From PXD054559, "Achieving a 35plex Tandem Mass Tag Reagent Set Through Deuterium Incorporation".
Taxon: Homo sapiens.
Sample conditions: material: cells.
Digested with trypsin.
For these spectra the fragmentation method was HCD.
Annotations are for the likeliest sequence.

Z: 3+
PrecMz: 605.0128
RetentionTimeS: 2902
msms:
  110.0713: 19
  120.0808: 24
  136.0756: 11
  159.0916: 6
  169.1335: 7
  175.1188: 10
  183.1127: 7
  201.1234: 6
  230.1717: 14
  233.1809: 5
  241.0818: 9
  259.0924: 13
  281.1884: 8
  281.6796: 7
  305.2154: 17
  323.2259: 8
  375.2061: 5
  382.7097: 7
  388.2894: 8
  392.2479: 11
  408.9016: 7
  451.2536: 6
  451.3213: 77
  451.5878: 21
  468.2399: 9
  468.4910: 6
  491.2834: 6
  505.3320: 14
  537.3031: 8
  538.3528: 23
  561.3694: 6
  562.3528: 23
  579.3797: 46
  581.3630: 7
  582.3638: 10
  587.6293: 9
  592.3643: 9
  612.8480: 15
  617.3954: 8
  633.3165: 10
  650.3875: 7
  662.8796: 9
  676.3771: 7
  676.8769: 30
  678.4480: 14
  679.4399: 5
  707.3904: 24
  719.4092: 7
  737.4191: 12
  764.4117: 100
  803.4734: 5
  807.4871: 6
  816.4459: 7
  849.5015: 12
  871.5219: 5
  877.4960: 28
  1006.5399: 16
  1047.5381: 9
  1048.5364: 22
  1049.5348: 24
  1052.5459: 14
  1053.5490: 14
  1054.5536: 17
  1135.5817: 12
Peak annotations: 183.1127: int LS-18, 201.1234: int LS, 241.0818: int EE-18, 259.0924: int EE, 281.6796: y2-17(2+), 305.2154: intact tag, 392.2479: b1, 451.3213: y1, 505.3320: b2, 561.3694: y2-18, 562.3528: y2-17, 579.3797: y2, 592.3643: b3, 678.4480: y3, 707.3904: b4, 764.4117: b5, 807.4871: y4, 849.5015: a6, 877.4960: b6, 1006.5399: b7, 1135.5817: b8
First choice: [TMTpro]-SLSDGLEEVQK[TMTpro]
P(correct): 0.99
Mass error: +2.2 ppm; Cleavages seen: 10 of 10; From protein: Metaxin-2 (MTX2, O75431); Observed mass: 1812.017 Da; Termini: one end was not made by the enzyme; Order taken from the database: none